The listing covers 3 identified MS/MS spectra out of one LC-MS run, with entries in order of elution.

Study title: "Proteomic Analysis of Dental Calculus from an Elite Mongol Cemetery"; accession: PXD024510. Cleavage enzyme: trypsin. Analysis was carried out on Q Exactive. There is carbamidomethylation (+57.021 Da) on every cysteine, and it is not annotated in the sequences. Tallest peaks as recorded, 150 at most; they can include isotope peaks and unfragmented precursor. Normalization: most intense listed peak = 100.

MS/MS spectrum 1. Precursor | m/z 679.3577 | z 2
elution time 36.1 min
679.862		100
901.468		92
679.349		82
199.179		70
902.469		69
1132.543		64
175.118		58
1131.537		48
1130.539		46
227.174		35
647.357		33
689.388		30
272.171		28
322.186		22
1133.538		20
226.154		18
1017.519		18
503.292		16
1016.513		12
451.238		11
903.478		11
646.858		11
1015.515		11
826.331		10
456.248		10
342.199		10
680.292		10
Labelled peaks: 175.118 -> y(1) +R, 503.292 -> y(4) +NTI, 689.388 -> y(6) +SV, 901.468 -> y(8) +PD, 451.238 -> y(8)++, 1015.515 -> y(9) +N, 1130.539 -> y(10) +D, 227.174 -> b(2) +IL, 342.199 -> b(3) +D, 199.179 -> a(2), 902.469 -> y(8) 13C, 903.478 -> y(8) 13C2, 1016.513 -> y(9) 13C, 1131.537 -> y(10) 13C, 1132.543 -> y(10) 13C2, 1133.538 -> y(10) 13C3
Candidate: ILDNPDSVNTIR selected as M+1
How sure: near certain
Bonds covered: 6 of 11
Observed mass: 1356.701 Da (M+1 peak)

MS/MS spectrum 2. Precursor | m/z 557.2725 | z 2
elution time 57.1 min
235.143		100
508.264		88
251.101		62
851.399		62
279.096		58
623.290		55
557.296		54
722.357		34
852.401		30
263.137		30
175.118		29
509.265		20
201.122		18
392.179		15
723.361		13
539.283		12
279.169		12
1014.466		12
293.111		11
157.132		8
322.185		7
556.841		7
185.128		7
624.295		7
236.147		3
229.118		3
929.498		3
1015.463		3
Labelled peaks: 175.118 -> y(1) +R, 322.185 -> y(2) +F, 508.264 -> y(3) +W, 623.290 -> y(4) +N[Deamidated], 722.357 -> y(5) +V, 851.399 -> y(6) +Q[Deamidated], 1014.466 -> y(7) +Y, 263.137 -> b(2) +VY, 392.179 -> b(3) +Q[Deamidated], 235.143 -> a(2), 201.122 -> internal-Q[Deamidated]V-CO, 229.118 -> internal-Q[Deamidated]V, 293.111 -> internal-YQ[Deamidated], 236.147 -> a(2) 13C, 509.265 -> y(3) 13C, 624.295 -> y(4) 13C, 723.361 -> y(5) 13C, 852.401 -> y(6) 13C, 1015.463 -> y(7) 13C
Candidate: VYQ[Deamidated]VN[Deamidated]WFR
How sure: near certain
Precursor mass error: +1.2 ppm
Bonds covered: 7 of 7
Observed mass: 1112.530 Da

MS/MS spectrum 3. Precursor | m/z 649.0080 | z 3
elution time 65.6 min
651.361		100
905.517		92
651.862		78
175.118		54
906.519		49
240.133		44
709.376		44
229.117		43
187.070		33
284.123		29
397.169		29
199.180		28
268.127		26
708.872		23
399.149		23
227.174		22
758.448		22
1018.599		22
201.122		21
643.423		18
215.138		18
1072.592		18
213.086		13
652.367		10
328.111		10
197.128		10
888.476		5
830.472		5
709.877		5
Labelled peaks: 175.118 -> y(1) +R, 643.423 -> y(5), 758.448 -> y(6) +D, 905.517 -> y(7) +F, 1018.599 -> y(8) +I, 651.361 -> y(11)++ +PDA, 708.872 -> y(12)++ +D, 187.070 -> b(2) +EG, 268.127 -> b(3)-H2O, 397.169 -> b(4)-H2O, 201.122 -> internal-VE-CO, 213.086 -> internal-DP, 229.117 -> internal-VE, 284.123 -> internal-PDA, 328.111 -> internal-DPD, 399.149 -> internal-DPDA, 651.862 -> y(11)++ 13C, 652.367 -> y(11)++ 13C2, 709.376 -> y(12)++ 13C, 709.877 -> y(12)++ 13C2, 906.519 -> y(7) 13C
Candidate: EGVEIDPDAIFDVQIKR selected as M+1
How sure: near certain
Bonds covered: 8 of 16
Observed mass: 1944.002 Da (M+1 peak)